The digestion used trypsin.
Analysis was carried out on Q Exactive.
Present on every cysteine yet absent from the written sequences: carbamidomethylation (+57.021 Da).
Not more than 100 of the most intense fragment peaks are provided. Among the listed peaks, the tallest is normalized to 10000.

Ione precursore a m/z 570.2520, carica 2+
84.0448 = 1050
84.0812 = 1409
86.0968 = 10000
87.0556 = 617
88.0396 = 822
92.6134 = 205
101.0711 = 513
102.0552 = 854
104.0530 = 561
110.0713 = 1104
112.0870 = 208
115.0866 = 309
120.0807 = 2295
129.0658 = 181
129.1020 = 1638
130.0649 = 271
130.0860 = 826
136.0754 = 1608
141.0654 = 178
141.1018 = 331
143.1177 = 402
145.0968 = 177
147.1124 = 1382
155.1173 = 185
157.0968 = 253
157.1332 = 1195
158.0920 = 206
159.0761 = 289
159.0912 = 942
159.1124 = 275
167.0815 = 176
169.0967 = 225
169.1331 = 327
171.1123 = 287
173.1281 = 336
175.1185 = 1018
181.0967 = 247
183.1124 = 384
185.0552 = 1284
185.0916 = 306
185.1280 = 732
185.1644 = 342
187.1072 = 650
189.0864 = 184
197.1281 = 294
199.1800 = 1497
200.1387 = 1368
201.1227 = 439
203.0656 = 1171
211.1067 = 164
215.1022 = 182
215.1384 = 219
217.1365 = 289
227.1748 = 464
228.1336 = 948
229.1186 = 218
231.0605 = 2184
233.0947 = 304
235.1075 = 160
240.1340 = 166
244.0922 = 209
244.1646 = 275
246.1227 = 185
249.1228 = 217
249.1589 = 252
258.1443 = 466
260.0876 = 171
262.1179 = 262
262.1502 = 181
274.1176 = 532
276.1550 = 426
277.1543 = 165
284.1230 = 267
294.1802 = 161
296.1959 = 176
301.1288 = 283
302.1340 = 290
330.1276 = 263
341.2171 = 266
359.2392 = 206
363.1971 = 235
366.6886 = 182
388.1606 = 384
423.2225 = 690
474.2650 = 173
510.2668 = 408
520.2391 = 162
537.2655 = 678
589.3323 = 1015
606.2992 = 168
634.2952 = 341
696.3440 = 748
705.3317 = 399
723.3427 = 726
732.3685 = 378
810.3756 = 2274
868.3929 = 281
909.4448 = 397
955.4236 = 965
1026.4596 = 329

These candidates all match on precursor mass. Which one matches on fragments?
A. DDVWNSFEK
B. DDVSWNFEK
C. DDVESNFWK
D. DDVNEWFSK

DDVSWNFEK, candidate B.

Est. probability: 99%
Matched peaks:
immonium E-H2O 84.0448
immonium K-NH3 84.0812
immonium N 87.0556
a1 88.0396
immonium E 102.0552
immonium F 120.0807
y1-H2O 129.1020
y1-NH3 130.0860
y1 147.1124
immonium W 159.0912
a2 203.0656
b2 231.0605
y2-H2O 258.1443
y2 276.1550
a3 302.1340
b3 330.1276
internal SWN 388.1606
y3 423.2225
y4-NH3 520.2391
y4 537.2655
y5-H2O 705.3317
y5 723.3427
y6 810.3756
y7 909.4448